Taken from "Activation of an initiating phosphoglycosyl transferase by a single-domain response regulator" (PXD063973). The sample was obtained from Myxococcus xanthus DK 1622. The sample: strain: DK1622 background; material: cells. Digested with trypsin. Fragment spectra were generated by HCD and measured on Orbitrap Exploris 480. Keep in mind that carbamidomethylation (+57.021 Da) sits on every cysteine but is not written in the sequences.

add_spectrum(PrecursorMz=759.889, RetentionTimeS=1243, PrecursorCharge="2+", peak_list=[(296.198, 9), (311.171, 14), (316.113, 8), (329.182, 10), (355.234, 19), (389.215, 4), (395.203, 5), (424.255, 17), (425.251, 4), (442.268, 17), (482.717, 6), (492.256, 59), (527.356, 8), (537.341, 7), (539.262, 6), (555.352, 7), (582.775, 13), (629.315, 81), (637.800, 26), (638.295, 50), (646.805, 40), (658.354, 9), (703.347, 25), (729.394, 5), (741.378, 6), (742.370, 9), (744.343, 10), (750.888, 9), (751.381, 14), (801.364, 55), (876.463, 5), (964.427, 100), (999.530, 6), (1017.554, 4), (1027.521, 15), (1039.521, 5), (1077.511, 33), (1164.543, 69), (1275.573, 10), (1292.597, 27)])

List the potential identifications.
{"LLQSLYGDHPYGR": "99%"}

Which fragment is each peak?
{"int LQS-H2O": 311.171, "int LQS": 329.182, "b(3)+": 355.234, "y(3)+": 395.203, "b(4)-H2O+": 424.255, "b(4)+": 442.268, "y(8)++": 482.717, "y(4)+": 492.256, "a(5)+": 527.356, "b(5)-H2O+": 537.341, "y(9)++": 539.262, "b(5)+": 555.352, "y(10)++": 582.775, "y(5)+": 629.315, "y(11)-H2O++": 637.800, "y(11)-NH3++": 638.295, "y(11)++": 646.805, "y(12)++": 703.347, "y(6)+": 744.343, "precursor-H2O++": 750.888, "precursor-NH3++": 751.381, "y(7)+": 801.364, "y(8)+": 964.427, "a(9)+": 999.530, "b(9)+": 1027.521, "y(9)+": 1077.511, "y(10)+": 1164.543, "y(11)-NH3+": 1275.573, "y(11)+": 1292.597}

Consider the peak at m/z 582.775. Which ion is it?
m/z 582.775, ion y(10)++, the last 10 residues (SLYGDHPYGR), charge 2+.

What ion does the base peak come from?
Peak m/z 964.427 -> y(8)+: the last 8 residues (YGDHPYGR), charge 1+.